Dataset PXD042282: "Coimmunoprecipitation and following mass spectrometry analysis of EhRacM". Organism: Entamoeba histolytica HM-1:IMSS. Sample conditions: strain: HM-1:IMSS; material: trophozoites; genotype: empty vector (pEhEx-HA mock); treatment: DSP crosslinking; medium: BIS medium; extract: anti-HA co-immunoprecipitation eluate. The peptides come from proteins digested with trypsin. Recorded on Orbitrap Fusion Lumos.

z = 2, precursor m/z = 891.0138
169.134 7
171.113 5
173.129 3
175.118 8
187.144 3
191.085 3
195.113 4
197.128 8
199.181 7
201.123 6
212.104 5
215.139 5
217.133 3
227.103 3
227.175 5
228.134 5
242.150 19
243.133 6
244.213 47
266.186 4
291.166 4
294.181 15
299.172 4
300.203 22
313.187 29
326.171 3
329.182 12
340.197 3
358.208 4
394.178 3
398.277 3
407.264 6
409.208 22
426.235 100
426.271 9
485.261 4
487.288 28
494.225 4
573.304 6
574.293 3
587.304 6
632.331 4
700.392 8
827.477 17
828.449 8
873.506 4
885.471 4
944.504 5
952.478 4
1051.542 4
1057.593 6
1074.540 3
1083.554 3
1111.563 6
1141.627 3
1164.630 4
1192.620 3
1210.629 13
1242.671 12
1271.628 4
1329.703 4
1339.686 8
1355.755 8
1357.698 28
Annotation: 291.17: y3 +GSK | 487.29: y5 +PV | 944.50: y9 | 1057.59: y10 +I | 1242.67: y12 +GQ | 1355.76: y13 +I | 242.15: b2 +IQ | 313.19: b3 +A | 426.27: b4 +I | 1164.63: b11-NH3 | 398.28: a4 | 299.17: internal IGQ
Peptide: IQAIIGQIQESIPVGSK
Est. probability: 0.99
Modified residues: none | Monoisotopic mass: 1780.0094 Da | Mass error: +2.0 ppm | Matched intensity: 22% | Bonds covered: 8 of 16 | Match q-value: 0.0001 | Protein's organism: Entamoeba histolytica | Measured neutral mass: 1780.013 Da | Order taken from the database: I1-Q2, G6-Q7, Q9-I12, P13-V14, G15-K17
Likely co-fragmented peptide: DKTELIQGPEVFPPVN, 2+, precursor 891.97. Ions: 329.18: y3 | 426.24: y4 | 573.30: y5 | 587.30: b5 | 700.39: b6 | 828.45: b7 | 885.47: b8 | 1083.55: y10 | 1111.56: b10 | 1210.63: b11 | 1357.70: b12